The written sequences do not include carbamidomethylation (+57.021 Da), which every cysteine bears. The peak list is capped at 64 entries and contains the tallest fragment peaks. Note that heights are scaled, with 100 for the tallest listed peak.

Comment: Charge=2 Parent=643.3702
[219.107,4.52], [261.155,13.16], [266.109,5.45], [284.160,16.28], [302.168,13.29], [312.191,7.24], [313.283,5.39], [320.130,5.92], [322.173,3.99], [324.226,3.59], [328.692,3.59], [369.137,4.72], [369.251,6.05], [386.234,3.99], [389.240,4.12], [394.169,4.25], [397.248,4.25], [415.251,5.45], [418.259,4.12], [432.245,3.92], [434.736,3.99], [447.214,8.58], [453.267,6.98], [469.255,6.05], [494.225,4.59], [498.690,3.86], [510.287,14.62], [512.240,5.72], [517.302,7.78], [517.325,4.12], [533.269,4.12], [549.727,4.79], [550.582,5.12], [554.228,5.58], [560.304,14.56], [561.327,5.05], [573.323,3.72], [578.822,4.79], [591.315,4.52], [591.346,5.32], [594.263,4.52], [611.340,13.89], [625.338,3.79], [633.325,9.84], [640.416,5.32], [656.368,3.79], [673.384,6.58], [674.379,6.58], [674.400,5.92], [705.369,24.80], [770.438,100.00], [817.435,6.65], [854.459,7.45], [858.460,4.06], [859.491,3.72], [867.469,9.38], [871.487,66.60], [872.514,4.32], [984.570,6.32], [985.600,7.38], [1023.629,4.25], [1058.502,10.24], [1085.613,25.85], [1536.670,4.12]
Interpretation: SLTITPLLADNK
Conf.: confident, 99%
Not ruled out: none found
Mods: none
Calculated monoisotopic mass: 1284.7289 Da
Matched intensity: 54%
Backbone bonds with an ion: 8 of 11
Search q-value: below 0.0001
Measured neutral mass: 1284.726 Da
Peak annotations:
261.155	y2
284.160	b3-18
302.168	b3
312.191	ITP internal
324.226	PLL internal
397.248	b4-18
415.251	b4
447.214	y4
510.287	PLLAD internal
560.304	y5
591.346	y11-17^2+
656.368	y6-17
673.384	y6
770.438	y7
854.459	y8-17
871.487	y8
984.570	y9
1085.613	y10

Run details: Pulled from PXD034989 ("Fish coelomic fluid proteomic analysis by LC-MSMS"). Peptides were produced with trypsin as the protease. For these measurements the instrument was timsTOF Pro.